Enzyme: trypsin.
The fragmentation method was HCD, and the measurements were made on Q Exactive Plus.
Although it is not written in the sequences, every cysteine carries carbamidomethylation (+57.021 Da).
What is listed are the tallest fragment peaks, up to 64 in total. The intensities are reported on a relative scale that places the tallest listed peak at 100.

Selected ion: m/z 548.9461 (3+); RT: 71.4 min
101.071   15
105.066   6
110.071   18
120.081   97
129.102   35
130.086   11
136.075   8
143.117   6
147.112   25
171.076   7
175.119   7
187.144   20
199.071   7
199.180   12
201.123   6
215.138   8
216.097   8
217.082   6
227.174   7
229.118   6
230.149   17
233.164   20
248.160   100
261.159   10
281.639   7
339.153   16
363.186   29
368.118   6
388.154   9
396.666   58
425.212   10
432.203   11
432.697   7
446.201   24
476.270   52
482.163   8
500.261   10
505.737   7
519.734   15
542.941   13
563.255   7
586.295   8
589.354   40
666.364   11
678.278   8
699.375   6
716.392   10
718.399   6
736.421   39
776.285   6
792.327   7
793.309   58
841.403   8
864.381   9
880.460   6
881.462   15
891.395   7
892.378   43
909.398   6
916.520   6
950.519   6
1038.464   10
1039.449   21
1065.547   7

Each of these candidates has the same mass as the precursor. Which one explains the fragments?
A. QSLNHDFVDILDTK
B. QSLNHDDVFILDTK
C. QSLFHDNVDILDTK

Option B: QSLNHDDVFILDTK. Looking at matched b and y ions, we get 8 for A, 10 for B and 6 for C.

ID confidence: 0.99
Peak labels: a1 = 101.071, immonium H = 110.071, immonium F = 120.081, y1-18 = 129.102, y1-17 = 130.086, y1 = 147.112, b2-17 = 199.071, internal IL-28 = 199.180, internal SL = 201.123, b2 = 216.097, internal DT = 217.082, internal IL = 227.174, internal LD = 229.118, y2-18 = 230.149, internal FI-28 = 233.164, y2 = 248.160, internal FI = 261.159, b5-18^2 = 281.639, b6-18^2 = 339.153, y3 = 363.186, internal HDD = 368.118, b7-18^2 = 396.666, b4-18 = 425.212, b8-18^2 = 446.201, y4 = 476.270, internal NHDD = 482.163, b9-18^2 = 519.734, parent-18^3 = 542.941, b5-17 = 563.255, y5 = 589.354, b6-17 = 678.278, y6 = 736.421, b7-18 = 792.327, b7-17 = 793.309, b8-18 = 891.395, b8-17 = 892.378, b8 = 909.398, y8 = 950.519, b9-18 = 1038.464, b9-17 = 1039.449, y9 = 1065.547